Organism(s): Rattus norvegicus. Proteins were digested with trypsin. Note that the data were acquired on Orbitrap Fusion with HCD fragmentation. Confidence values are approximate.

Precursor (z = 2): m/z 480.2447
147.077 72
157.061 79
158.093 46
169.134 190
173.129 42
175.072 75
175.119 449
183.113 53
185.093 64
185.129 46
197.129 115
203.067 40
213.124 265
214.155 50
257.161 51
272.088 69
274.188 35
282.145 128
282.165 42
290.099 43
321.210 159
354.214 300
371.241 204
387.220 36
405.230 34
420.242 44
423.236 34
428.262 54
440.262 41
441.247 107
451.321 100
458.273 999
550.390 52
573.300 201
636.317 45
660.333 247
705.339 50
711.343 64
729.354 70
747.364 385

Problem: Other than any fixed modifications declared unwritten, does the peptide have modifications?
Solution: Yes. Modification list: acetylation on the N-terminus.

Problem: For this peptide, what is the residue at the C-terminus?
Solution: Arginine, written R.

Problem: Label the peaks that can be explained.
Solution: 175.119 is y1, 274.188 is y2, 371.241 is y3, 458.273 is y4, 573.300 is y5, 660.333 is y6, 747.364 is y7, 213.124 is b2, 158.093 is y1-NH3, 257.161 is y2-NH3, 354.214 is y3-NH3, 440.262 is y4-H2O, 441.247 is y4-NH3, 729.354 is y7-H2O, 282.145 is b3-H2O, 185.129 is a2, 147.077 is internal-SS-CO, 157.061 is internal-SS-H2O, 169.134 is internal-PV-CO, 175.072 is internal-SS, 185.093 is internal-SP, 197.129 is internal-PV, 203.067 is internal-SD, 272.088 is internal-SSD-H2O, 290.099 is internal-SSD

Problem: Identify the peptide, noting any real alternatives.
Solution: (ac)-GLSSDSPVR
Est. probability: 99%

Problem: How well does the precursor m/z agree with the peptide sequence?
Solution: +3.0 ppm, based on a calculated m/z of 480.2433.